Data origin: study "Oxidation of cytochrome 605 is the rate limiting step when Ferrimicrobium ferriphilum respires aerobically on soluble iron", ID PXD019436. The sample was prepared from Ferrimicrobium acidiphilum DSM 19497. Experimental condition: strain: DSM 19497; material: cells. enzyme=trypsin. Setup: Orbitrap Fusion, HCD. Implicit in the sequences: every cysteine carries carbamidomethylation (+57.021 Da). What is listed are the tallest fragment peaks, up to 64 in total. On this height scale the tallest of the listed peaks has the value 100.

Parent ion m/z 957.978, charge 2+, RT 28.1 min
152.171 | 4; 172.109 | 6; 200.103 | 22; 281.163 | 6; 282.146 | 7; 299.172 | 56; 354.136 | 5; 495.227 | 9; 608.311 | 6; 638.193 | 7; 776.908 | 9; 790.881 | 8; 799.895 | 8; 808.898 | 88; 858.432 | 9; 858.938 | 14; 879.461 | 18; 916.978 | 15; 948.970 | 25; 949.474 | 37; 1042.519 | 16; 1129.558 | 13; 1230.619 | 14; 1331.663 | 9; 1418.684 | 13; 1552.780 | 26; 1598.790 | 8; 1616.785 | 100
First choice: QAVPTSTTSYGTIINSM[Oxidation]K
Confidence: 0.99
Could also be: n/a
Elemental formula: C81H135N21O30S; Theoretical neutral mass: 1913.9404 Da; Explained intensity: 91%; Backbone bonds with an ion: 10 of 17; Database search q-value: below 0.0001; Precursor neutral mass: 1913.941 Da
Fragment matches:
152.171 | 4 [n/a]; 172.109 | 6 [a(2)+]; 200.103 | 22 [b(2)+]; 281.163 | 6 [b(3)-H2O+]; 282.146 | 7 [b(3)-NH3+]; 299.172 | 56 [b(3)+]; 354.136 | 5 [n/a]; 495.227 | 9 [y(4)+]; 608.311 | 6 [y(5)+]; 638.193 | 7 [n/a]; 776.908 | 9 [n/a]; 790.881 | 8 [n/a]; 799.895 | 8 [y(15)-H2O++]; 808.898 | 88 [y(15)++]; 858.432 | 9 [y(16)++]; 858.938 | 14 [y(16)++ isotope]; 879.461 | 18 [y(8)+]; 916.978 | 15 [n/a]; 948.970 | 25 [parent-H2O++]; 949.474 | 37 [parent-NH3++]; 1042.519 | 16 [y(9)+]; 1129.558 | 13 [y(10)+]; 1230.619 | 14 [y(11)+]; 1331.663 | 9 [y(12)+]; 1418.684 | 13 [y(13)+]; 1552.780 | 26 [y(15)-CH4SO+]; 1598.790 | 8 [y(15)-H2O+]; 1616.785 | 100 [y(15)+]